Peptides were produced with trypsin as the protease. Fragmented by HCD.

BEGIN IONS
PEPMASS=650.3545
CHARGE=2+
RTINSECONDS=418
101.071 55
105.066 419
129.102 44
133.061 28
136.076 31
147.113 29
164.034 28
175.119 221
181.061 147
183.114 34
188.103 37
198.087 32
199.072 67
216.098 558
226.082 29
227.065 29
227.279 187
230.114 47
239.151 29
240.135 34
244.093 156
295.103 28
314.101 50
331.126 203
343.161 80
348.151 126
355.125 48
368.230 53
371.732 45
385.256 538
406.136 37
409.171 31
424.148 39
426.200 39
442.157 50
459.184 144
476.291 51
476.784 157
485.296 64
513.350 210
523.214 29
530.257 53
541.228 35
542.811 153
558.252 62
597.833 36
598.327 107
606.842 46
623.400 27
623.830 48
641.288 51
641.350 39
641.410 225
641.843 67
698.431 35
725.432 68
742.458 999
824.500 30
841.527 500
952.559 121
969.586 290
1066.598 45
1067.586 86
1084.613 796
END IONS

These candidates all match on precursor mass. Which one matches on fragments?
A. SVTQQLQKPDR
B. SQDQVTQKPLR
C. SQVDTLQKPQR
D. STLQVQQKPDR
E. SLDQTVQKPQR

Option B.

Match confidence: high
Annotation: 101.071 is imm Q | 175.119 is y1+ | 188.103 is a2+ | 198.087 is b2-H2O+ | 199.072 is b2-NH3+ | 216.098 is b2+ | 230.114 is int. TQ | 244.093 is int. QD | 314.101 is b3-NH3+ | 331.126 is b3+ | 343.161 is int. DQV | 368.230 is y3-NH3+ | 371.732 is y6++ | 385.256 is y3+ | 442.157 is b4-NH3+ | 459.184 is b4+ | 476.291 is y8-H2O++ | 476.784 is y8-NH3++ | 485.296 is y8++ | 513.350 is y4+ | 530.257 is a5+ | 541.228 is b5-NH3+ | 542.811 is y9++ | 558.252 is b5+ | 597.833 is y10-H2O++ | 598.327 is y10-NH3++ | 606.842 is y10++ | 641.288 is b6-H2O+ | 641.350 is prec-H2O++ | 641.410 is y5+ | 641.843 is prec-NH3++ | 725.432 is y6-NH3+ | 742.458 is y6+ | 824.500 is y7-NH3+ | 841.527 is y7+ | 952.559 is y8-NH3+ | 969.586 is y8+ | 1066.598 is y9-H2O+ | 1067.586 is y9-NH3+ | 1084.613 is y9+